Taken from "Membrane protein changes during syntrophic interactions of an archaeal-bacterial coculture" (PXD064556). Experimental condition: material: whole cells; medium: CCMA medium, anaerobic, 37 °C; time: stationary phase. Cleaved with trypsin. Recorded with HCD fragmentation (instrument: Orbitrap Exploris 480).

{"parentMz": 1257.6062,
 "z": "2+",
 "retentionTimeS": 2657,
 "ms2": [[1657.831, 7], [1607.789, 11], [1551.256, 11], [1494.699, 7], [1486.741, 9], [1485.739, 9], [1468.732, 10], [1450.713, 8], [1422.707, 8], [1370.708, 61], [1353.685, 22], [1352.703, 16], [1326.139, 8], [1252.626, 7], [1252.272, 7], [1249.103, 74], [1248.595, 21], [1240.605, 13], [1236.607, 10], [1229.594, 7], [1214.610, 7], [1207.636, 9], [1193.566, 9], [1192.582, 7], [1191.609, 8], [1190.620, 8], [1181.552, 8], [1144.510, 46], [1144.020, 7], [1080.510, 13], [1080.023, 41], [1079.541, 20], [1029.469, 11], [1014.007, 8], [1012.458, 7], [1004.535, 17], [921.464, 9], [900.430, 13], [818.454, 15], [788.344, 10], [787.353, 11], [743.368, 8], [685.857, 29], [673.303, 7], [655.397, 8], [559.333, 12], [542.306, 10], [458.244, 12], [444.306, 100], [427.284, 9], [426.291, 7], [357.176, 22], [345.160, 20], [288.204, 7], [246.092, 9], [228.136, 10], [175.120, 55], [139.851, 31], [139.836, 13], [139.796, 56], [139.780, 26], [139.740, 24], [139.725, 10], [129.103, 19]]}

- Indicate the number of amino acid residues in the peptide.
  Its length is 19 residues.

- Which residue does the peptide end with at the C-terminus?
  Arginine [R].

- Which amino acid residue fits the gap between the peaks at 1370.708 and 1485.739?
  The separation is 115.031, consistent with aspartate (D) at residue mass 115.027.

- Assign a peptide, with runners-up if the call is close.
  INEMGQNLEDYWWYLDLRR
Reliability: very high
Other possibilities: none found

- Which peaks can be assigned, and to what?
  * 175.120 = y1
* 444.306 = y3
* 559.333 = y4
* 1207.636 = y8
* 1370.708 = y9
* 685.857 = y9 2+
* 1485.739 = y10
* 743.368 = y10 2+
* 921.464 = y13 2+
* 1014.007 = y15 2+
* 1144.020 = y17 2+
* 228.136 = b2
* 357.176 = b3
* 673.303 = b6
* 787.353 = b7
* 900.430 = b8
* 1029.469 = b9
* 1144.510 = b10
* 427.284 = y3-NH3
* 542.306 = y4-NH3
* 655.397 = y5-NH3
* 818.454 = y6-NH3
* 1004.535 = y7-NH3
* 1190.620 = y8-NH3
* 1352.703 = y9-H2O
* 1353.685 = y9-NH3
* 1468.732 = y10-NH3
* 1012.458 = b9-NH3
* 1248.595 = parent-H2O 2+
* 1249.103 = parent-NH3 2+
* 1486.741 = y10 isotope

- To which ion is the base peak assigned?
  m/z 444.306 represents y3, namely the last 3 residues (LRR), charge 1+.

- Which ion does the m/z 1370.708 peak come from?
  For m/z 1370.708, the assignment is y9: the last 9 residues (YWWYLDLRR), charge 1+.